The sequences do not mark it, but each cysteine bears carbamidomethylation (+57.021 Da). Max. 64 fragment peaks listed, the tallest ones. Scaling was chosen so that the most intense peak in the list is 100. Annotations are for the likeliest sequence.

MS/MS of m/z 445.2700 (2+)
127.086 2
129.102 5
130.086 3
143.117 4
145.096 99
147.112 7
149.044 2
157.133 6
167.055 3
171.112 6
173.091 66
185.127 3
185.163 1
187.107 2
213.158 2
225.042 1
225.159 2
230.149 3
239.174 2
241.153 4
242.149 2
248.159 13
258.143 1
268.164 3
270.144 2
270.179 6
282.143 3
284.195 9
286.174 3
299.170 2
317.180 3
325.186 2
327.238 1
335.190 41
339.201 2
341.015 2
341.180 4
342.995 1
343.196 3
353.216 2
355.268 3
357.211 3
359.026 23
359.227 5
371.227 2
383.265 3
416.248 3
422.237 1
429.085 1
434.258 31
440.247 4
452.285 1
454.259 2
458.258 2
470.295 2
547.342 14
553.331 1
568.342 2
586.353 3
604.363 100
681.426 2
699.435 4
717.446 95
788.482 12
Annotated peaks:
147.112  y(1)
248.159  y(2)
335.190  y(3)
434.258  y(4)
547.342  y(5)
604.363  y(6)
717.446  y(7)
359.227  y(7)++
788.482  y(8)
173.091  b(2)
286.174  b(3)
343.196  b(4)
129.102  y(1)-H2O
130.086  y(1)-NH3
230.149  y(2)-H2O
317.180  y(3)-H2O
416.248  y(4)-H2O
586.353  y(6)-H2O
699.435  y(7)-H2O
268.164  b(3)-H2O
325.186  b(4)-H2O
145.096  a(2)
143.117  int LG-CO
157.133  int AL-CO
171.112  int LG
185.127  int AL
185.163  int IV-CO
187.107  int VS
213.158  int IV
242.149  int ALG
270.179  int GIV
284.195  int LGI
357.211  int GIVS
383.265  int LGIV
Best hit: TALGIVSTK (confidence 0.99)
Modifications: none
Calculated monoisotopic mass: 888.5280 Da
Protein: Immunoglobulin superfamily member 8 (IGSF8, Q969P0)
Species: Homo sapiens
Neutral mass: 888.525 Da

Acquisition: The sample was sourced from Homo sapiens. Fragmentation mode: HCD.